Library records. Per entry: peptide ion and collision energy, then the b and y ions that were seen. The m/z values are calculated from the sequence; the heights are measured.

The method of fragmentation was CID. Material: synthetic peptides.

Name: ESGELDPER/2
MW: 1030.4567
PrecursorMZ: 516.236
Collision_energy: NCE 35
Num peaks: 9
175.1190 3 y1
304.1616 1 y2
401.2143 100 y3
403.1460 4 b4
408.1983 2 y7^2
451.7143 5 y8^2
629.3253 28 y5
631.2570 5 b6
815.3893 4 y7

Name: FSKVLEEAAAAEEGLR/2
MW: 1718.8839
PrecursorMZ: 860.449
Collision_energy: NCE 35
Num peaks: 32
345.2245 10 y3
363.2027 8 b3
408.7141 1 y8^2
444.2327 13 y9^2
462.2711 24 b4
474.2671 16 y4
488.2609 1 b9^2
573.2753 2 y11^2
575.3552 18 b5
603.3097 29 y5
674.3468 55 y6
688.3406 2 b13^2
704.3978 26 b6
743.3990 40 y14^2
745.3839 73 y7
786.9150 11 y15^2
816.4210 73 y8
833.4404 28 b7
887.4581 60 y9
904.4775 28 b8
975.5146 44 b9
1016.5007 66 y10
1046.5516 36 b10
1117.5887 24 b11
1145.5433 76 y11
1246.6313 12 b12
1258.6273 100 y12
1357.6958 35 y13
1375.6740 10 b13
1432.6954 1 b14
1545.7795 7 b15
1572.8228 2 y15

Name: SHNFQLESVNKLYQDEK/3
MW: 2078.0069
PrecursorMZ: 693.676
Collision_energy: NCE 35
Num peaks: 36
225.0982 9 b2
243.6084 2 b4^2
276.1554 9 y2
339.1411 4 b3
341.6558 2 y5^2
391.1823 2 y3
398.1978 7 y6^2
428.7010 2 b7^2
486.2096 4 b4
519.2409 6 y4
521.7513 4 b9^2
568.8010 4 y9^2
578.7727 2 b10^2
612.3170 17 y10^2
614.2681 7 b5
642.8202 7 b11^2
676.8383 30 y11^2
682.3043 56 y5
727.3522 7 b6
733.3803 11 y12^2
780.8939 6 b13^2
795.3883 24 y6
797.4096 11 y13^2
844.9232 9 b14^2
856.3948 13 b7
870.9438 31 y14^2
902.4366 39 b15^2
923.4833 7 y7
927.9653 100 y15^2
943.4268 4 b8
966.9579 19 b16^2
996.4947 2 y16^2
1037.5262 7 y8
1042.4952 4 b9
1156.5382 4 b10
1223.6266 2 y10

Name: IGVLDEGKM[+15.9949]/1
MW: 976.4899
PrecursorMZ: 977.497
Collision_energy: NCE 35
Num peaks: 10
351.1697 9 y3
480.2122 23 y4
498.2922 9 b5
595.2392 13 y5
627.3348 13 b6
684.3563 14 b7
708.3232 14 y6
807.3917 9 y7
812.4512 100 b8
864.4131 5 y8

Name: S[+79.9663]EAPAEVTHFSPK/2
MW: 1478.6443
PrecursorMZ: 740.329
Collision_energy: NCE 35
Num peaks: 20
244.1656 4 y2
297.0482 3 b2
331.1976 8 y3
368.0854 9 b3
478.2660 6 y4
508.2640 2 y9^2
556.7904 100 y10^2
592.3090 43 y11^2
615.3250 5 y5
656.8303 12 y12^2
665.2178 1 b6
667.2767 1 b12^2
716.3726 12 y6
815.4410 9 y7
944.4836 7 y8
1002.3928 2 b9
1015.5208 2 y9
1112.5735 34 y10
1149.4612 4 b10
1236.4933 3 b11

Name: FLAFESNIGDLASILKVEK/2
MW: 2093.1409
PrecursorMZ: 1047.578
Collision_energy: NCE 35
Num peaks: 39
332.1969 5 b3
375.2238 13 y3
479.2653 2 b4
503.3188 14 y4
558.3372 2 y10^2
608.3079 6 b5
616.4028 20 y5
695.3399 4 b6
729.4869 8 y6
743.9274 9 y14^2
808.4487 10 y15^2
809.3828 8 b7
816.5189 30 y7
860.4694 3 b16^2
881.9829 40 y16^2
887.5560 28 y8
910.0037 4 b17^2
917.5015 48 y17^2
922.4669 23 b8
974.0435 7 y18^2
979.4883 4 b9
1000.6401 57 y9
1094.5153 17 b10
1115.6670 15 y10
1172.6885 100 y11
1207.5994 4 b11
1278.6365 5 b12
1285.7726 17 y12
1365.6685 3 b13
1399.8156 17 y13
1478.7526 4 b14
1486.8475 33 y14
1591.8367 4 b15
1615.8901 13 y15
1719.9316 2 b16
1762.9585 3 y16
1819.0000 9 b17
1833.9956 2 y17
1948.0426 2 b18

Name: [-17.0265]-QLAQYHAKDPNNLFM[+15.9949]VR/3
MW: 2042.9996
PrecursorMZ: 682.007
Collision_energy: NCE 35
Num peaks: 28
274.1874 1 y2
296.1605 4 b3
421.2228 4 y3
424.2191 7 b4
455.2342 1 y7^2
503.7606 42 y8^2
519.7538 7 b9^2
561.2740 4 y9^2
568.2912 43 y4
587.2824 6 b5
625.3016 17 b11^2
660.8401 100 y11^2
724.3413 13 b6
729.3695 26 y12^2
738.8651 13 b13^2
795.4182 22 y6
810.9012 11 y13^2
812.3994 5 b14^2
874.9305 1 y14^2
885.9171 1 b15^2
909.4611 4 y7
910.4490 2 y15^2
923.4734 6 b8
935.4512 3 b16^2
1006.5139 11 y8
1038.5004 17 b9
1121.5408 3 y9
1249.6357 2 y10

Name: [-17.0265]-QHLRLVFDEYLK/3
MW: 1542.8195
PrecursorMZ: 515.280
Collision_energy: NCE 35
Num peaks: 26
147.1128 2 y1
249.0982 13 b2
260.1969 20 y2
316.1874 62 b5^2
334.1685 6 y5^2
362.1823 9 b3
365.7216 35 b6^2
407.7027 19 y6^2
423.2602 7 y3
439.2558 15 b7^2
457.2369 5 y7^2
496.7693 55 b8^2
518.2834 5 b4
552.3028 10 y4
561.2905 7 b9^2
591.8295 11 y9^2
631.3674 56 b5
642.8222 5 b10^2
648.3715 18 y10^2
667.3297 23 y5
699.3643 3 b11^2
716.9010 1 y11^2
730.4359 24 b6
814.3981 100 y6
877.5043 1 b7
913.4666 4 y7

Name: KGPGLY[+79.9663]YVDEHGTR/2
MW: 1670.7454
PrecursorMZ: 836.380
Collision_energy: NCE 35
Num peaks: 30
283.1765 1 b3
333.1881 2 y3
430.1911 2 b7^2
453.2820 7 b5
470.2470 14 y4
479.7253 3 b8^2
599.2896 45 y5
601.7601 3 b10^2
610.2426 5 y9^2
666.7847 12 y10^2
670.2896 4 b11^2
695.2953 10 y11^2
696.3116 14 b6
698.8003 4 b12^2
714.3165 21 y6
743.8218 57 y12^2
749.3242 9 b13^2
772.3325 100 y13^2
813.3849 19 y7
859.3750 2 b7
958.4434 5 b8
976.4483 2 y8
1073.4703 37 b9
1202.5129 9 b10
1219.4779 24 y9
1332.5620 5 y10
1339.5719 4 b11
1389.5835 4 y11
1396.5933 3 b12
1497.6410 5 b13